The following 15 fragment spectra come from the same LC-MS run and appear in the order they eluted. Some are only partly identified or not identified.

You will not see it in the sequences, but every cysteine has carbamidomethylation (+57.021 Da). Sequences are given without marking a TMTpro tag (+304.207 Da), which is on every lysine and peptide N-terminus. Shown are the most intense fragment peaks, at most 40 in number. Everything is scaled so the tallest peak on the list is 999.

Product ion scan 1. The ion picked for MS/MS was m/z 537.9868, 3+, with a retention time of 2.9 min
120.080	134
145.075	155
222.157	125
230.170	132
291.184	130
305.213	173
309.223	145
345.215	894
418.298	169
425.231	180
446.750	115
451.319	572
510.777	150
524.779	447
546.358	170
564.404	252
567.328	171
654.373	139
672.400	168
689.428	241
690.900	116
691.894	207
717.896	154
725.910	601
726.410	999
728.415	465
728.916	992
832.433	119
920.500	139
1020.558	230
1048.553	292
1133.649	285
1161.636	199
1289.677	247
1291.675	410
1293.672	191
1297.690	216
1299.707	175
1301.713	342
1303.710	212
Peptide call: RDLETEIK, toss-up, 55%
Assignments:
cleaved tag 305.21
b3^2 345.22
y1 451.32
b6^2 524.78
y2 564.40
y7-H2O^2 567.33
b3-NH3 672.40
b3 689.43
a6 1020.56
b6 1048.55
a7 1133.65
b7 1161.64

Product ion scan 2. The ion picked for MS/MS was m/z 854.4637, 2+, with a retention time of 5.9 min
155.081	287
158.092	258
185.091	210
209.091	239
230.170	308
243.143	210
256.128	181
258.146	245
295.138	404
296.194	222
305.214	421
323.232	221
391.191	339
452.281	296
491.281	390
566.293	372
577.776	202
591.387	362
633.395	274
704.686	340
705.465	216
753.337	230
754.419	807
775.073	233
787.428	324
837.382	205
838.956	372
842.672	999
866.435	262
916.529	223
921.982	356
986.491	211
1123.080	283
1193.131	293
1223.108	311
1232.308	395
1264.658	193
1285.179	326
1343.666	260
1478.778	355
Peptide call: FGMNVTSSEK, toss-up, 60%
Assignments:
cleaved tag 305.21
b1 452.28
y4 754.42

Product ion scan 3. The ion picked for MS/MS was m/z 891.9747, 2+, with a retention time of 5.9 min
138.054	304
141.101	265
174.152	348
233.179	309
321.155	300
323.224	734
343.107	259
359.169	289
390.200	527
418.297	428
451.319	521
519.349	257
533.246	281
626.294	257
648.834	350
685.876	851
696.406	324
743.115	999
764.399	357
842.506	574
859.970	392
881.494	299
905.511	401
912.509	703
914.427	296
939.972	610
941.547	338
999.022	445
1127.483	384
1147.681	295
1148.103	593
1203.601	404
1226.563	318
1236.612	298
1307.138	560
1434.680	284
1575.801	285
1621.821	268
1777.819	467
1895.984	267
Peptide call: LECGGGPWGNK, very likely, 90%
Monoisotopic mass: 1781.9380 Da | Explained intensity: 14%
Assignments:
b1 418.30
y1 451.32
a2 519.35
b4 764.40
y5 905.51
y9 1236.61

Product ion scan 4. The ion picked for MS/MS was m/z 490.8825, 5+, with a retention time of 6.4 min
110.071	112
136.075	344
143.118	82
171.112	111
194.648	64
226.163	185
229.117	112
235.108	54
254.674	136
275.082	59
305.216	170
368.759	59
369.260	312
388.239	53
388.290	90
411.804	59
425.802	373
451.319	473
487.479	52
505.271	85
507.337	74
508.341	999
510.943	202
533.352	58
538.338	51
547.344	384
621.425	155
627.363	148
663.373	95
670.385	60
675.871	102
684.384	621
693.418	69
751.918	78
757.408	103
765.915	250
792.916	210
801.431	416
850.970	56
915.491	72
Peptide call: KIENCNYAVELGK, toss-up, 50%; or KLENCNYAVELGK, toss-up, 50%
The I/L forms fit the peaks equally well.
Assignments (best match):
Imm-Y 136.08
AV-CO internal 143.12
AV internal 171.11
y1^2 226.16
VE internal 229.12
YA internal 235.11
y2^2 254.67
NC internal 275.08
cleaved tag 305.22
b1^2 369.26
b2^2 425.80
y1 451.32
p-NH3^5 487.48
y2 508.34
b4-H2O^2 538.34
b4^2 547.34
y3 621.43
b5^2 627.36
b6-NH3^2 675.87
b6^2 684.38
b7-NH3^2 757.41
b7^2 765.92
b8-NH3^2 792.92
b8^2 801.43
b9^2 850.97
b10^2 915.49

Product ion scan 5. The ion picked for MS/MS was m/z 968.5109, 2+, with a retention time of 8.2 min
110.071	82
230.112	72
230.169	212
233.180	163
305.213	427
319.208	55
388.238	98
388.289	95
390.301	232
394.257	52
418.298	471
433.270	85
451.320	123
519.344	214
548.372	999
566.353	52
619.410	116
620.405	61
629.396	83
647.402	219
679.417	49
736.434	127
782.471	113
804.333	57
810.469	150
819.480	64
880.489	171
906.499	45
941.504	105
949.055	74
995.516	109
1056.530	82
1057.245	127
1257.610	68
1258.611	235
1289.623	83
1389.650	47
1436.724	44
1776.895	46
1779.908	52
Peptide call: LTQYMDGSGMPK, near certain, 99%
Monoisotopic mass: 1935.0091 Da | Explained intensity: 70%
Assignments:
TQ internal 230.11
cleaved tag 305.21
a1 390.30
b1 418.30
y1 451.32
b2 519.34
y2 548.37
a3 619.41
b3-H2O 629.40
b3 647.40
y3 679.42
y4 736.43
a4 782.47
b4 810.47
y6 880.49
b5 941.50
y7 995.52
b6 1056.53
b9 1257.61
y9 1289.62

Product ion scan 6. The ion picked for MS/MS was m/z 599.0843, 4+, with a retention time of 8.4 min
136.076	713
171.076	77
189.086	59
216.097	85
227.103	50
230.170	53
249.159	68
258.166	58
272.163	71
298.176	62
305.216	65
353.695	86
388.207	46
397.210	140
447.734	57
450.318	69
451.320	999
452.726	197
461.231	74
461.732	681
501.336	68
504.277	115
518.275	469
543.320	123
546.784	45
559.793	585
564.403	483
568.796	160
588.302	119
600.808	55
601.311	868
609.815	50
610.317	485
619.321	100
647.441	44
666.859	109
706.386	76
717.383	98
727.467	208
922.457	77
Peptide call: THYSELTTLTSQYIK, near certain, 99%
Monoisotopic mass: 2392.3135 Da | Explained intensity: 77%
Assignments:
Imm-Y 136.08
TS-H2O internal 171.08
TS internal 189.09
SQ internal 216.10
b2^2 272.16
cleaved tag 305.22
b3^2 353.70
b4-H2O^2 388.21
b4^2 397.21
y1 451.32
b5-H2O^2 452.73
b5^2 461.73
b6^2 518.28
b2 543.32
b7-H2O^2 559.79
y2 564.40
b7^2 568.80
b8-H2O^2 610.32
b8^2 619.32
b9-H2O^2 666.86
b3 706.39
b10-H2O^2 717.38
y3 727.47
b5 922.46

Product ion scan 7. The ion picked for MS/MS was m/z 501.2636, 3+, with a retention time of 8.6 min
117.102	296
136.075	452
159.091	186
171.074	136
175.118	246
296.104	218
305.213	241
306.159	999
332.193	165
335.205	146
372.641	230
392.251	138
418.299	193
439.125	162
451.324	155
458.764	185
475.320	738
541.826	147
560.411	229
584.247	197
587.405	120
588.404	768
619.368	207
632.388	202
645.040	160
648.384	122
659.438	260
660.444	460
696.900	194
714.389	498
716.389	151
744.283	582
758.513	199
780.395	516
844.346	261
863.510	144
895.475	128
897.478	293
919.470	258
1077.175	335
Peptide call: IGLAVCYDMR, near certain, 99%
Monoisotopic mass: 1500.7753 Da | Explained intensity: 49%
Assignments:
Imm-Y 136.08
y1 175.12
cleaved tag 305.21
y2 306.16
y5^2 372.64
b1 418.30
CYD internal 439.13
b2 475.32
a3 560.41
y4 584.25
b3 588.40
b4 659.44
y5 744.28
b5 758.51

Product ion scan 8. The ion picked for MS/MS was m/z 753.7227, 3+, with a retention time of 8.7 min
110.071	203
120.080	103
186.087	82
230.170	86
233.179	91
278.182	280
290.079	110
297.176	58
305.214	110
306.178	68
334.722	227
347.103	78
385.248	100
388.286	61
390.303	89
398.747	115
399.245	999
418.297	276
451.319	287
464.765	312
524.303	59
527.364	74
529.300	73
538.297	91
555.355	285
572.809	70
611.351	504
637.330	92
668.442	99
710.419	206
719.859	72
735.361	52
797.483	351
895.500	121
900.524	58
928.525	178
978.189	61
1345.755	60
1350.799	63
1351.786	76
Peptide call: LHLEMFCEGQVCK, near certain, 99%
Monoisotopic mass: 2258.1507 Da | Explained intensity: 83%
Assignments:
Imm-H 110.07
Imm-F 120.08
GQ internal 186.09
b2^2 278.18
CE internal 290.08
cleaved tag 305.21
y2^2 306.18
b3^2 334.72
CEG internal 347.10
a1 390.30
b4^2 399.25
b1 418.30
y1 451.32
b5^2 464.77
a2 527.36
b6-H2O^2 529.30
b6^2 538.30
b2 555.36
y2 611.35
b3 668.44
y3 710.42
b4 797.48
y5 895.50
a5 900.52
b5 928.53

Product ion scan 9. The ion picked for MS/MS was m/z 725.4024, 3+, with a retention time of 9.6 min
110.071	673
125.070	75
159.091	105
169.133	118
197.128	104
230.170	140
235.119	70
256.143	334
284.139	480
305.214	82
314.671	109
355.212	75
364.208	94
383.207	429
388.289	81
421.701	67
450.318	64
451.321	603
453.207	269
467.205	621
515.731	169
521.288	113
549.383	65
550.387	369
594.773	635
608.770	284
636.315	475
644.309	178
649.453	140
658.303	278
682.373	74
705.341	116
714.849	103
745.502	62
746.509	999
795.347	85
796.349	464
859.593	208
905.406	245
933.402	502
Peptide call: TDDCHPWVLPVVK, near certain, 99%
Monoisotopic mass: 2173.1851 Da | Explained intensity: 78%
Assignments:
Imm-H 110.07
Imm-W 159.09
PV-CO internal 169.13
PV internal 197.13
HP internal 235.12
PW-CO internal 256.14
PW internal 284.14
cleaved tag 305.21
PWV internal 383.21
y1 451.32
b5^2 467.21
b6^2 515.73
b2 521.29
y2 550.39
b7^2 608.77
b3 636.32
y3 649.45
b8^2 658.30
b9^2 714.85
y4 746.51
b4 796.35
y5 859.59
a5 905.41
b5 933.40

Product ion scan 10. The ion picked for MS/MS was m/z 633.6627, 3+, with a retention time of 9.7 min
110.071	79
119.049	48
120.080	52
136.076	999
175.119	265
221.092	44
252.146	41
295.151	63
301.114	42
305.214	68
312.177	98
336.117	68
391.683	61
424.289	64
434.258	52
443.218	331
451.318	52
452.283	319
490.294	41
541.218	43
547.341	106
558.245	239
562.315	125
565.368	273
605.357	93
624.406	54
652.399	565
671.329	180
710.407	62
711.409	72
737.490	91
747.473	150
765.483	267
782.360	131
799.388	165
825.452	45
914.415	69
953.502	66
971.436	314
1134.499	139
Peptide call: FLSLYGDQIDMHR, near certain, 99%
Monoisotopic mass: 1897.9681 Da | Explained intensity: 87%
Assignments:
Imm-H 110.07
Imm-F 120.08
Imm-Y 136.08
y1 175.12
YG internal 221.09
y2-NH3 295.15
GDQ internal 301.11
cleaved tag 305.21
y2 312.18
YGD internal 336.12
y6-NH3^2 391.68
a1 424.29
y3 443.22
b1 452.28
y4-NH3 541.22
y4 558.25
b2 565.37
a3 624.41
b3 652.40
y5 671.33
a4 737.49
b4-H2O 747.47
b4 765.48
y6-NH3 782.36
y6 799.39
y7 914.42
y8 971.44
y9 1134.50

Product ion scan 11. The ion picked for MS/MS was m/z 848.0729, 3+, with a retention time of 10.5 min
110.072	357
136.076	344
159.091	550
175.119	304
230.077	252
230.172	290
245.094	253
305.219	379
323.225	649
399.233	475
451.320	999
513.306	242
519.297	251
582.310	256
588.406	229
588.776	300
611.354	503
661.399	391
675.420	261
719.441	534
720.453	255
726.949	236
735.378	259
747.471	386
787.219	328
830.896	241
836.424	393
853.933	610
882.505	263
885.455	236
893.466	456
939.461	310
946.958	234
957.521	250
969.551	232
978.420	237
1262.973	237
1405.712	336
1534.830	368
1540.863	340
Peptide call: GLIMYSWDCPM[+15.9949]EQCK, very likely, 90%
Monoisotopic mass: 2541.2021 Da | Explained intensity: 26%
Assignments:
Imm-Y 136.08
Imm-W 159.09
y1 451.32
b3 588.41
y2 611.35
b4 719.44
b5 882.51
b6 969.55

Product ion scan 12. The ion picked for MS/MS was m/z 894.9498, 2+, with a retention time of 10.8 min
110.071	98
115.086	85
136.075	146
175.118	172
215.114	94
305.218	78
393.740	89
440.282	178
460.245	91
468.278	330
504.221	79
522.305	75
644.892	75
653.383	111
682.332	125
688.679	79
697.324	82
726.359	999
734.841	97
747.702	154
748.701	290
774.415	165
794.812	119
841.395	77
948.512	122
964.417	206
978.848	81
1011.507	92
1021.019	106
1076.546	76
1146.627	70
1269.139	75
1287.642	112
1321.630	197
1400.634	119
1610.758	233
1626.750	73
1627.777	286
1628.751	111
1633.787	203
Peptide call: YYFAVDTMYVGR, very likely, 90%
Monoisotopic mass: 1787.8877 Da | Explained intensity: 40%
Assignments:
Imm-Y 136.08
y1 175.12
y2-NH3 215.11
a1 440.28
b1 468.28
y6 726.36
y7 841.40
b5 948.51
y9 1011.51
y11 1321.63

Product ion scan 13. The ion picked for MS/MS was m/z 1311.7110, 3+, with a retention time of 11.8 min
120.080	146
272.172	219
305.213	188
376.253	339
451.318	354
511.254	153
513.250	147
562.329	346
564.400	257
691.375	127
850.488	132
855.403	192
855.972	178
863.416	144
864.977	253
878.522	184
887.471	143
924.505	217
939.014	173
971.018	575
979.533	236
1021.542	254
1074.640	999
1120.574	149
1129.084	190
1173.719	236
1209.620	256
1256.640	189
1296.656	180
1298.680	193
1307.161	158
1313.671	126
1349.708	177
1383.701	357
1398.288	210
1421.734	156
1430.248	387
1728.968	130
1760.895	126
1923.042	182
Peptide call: AWEGNYLASKPDTPQTSGTFVPVANELK, near certain, 99%
Monoisotopic mass: 3932.1142 Da | Explained intensity: 71%
Assignments:
Imm-F 120.08
cleaved tag 305.21
b1 376.25
y1 451.32
b2 562.33
y2 564.40
b3 691.38
b10-H2O^2 855.97
b10^2 864.98
y5 878.52
b12^2 971.02
b13^2 1021.54
y7 1074.64
b7-H2O 1120.57
y8 1173.72
b8 1209.62
b18^2 1256.64
b9 1296.66
b19-NH3^2 1298.68
b19^2 1307.16
y21^2 1398.29
b21-NH3^2 1421.73
b21^2 1430.25
b10 1728.97
b12-H2O 1923.04

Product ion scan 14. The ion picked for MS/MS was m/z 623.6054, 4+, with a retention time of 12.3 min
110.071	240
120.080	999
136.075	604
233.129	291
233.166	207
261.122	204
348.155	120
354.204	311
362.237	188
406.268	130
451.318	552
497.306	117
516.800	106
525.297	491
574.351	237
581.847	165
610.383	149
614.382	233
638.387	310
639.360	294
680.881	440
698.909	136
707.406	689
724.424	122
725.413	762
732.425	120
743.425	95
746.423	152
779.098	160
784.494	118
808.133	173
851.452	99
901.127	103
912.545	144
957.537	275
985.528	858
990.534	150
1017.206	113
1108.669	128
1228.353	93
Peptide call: TPAPLQHLDTLLDGTYK, near certain, 99%
Monoisotopic mass: 2490.3979 Da | Explained intensity: 29%
Assignments:
Imm-H 110.07
Imm-Y 136.08
y1 451.32
b3 574.35
b8^2 581.85
y2 614.38
b9^2 639.36
b10-H2O^2 680.88
b11^2 746.42
b5 784.49
b6 912.55

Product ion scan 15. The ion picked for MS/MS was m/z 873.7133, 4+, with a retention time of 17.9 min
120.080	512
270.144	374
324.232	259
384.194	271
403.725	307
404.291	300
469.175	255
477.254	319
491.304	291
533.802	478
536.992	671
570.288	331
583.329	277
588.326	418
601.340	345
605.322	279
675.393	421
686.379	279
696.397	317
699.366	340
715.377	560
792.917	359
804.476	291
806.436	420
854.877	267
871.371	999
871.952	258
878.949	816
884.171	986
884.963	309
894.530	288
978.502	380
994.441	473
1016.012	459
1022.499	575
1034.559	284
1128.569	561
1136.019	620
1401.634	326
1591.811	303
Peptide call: LEQMFLVALADTVATTSTELDESRDK, toss-up, 60%
Assignments:
Imm-F 120.08
b3 675.39
y11^2 792.92
b4 806.44
y13^2 878.95
y18^2 1128.57

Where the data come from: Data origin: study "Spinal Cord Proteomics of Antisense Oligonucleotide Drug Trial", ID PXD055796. Source species: Homo sapiens. Conditions of this sample: run type: fraction series; material: spinal cord tissue; extract: high-pH reversed-phase peptide fraction; fraction: 06. Protease for the digest: trypsin. Which instrument and fragmentation? Orbitrap Astral and HCD.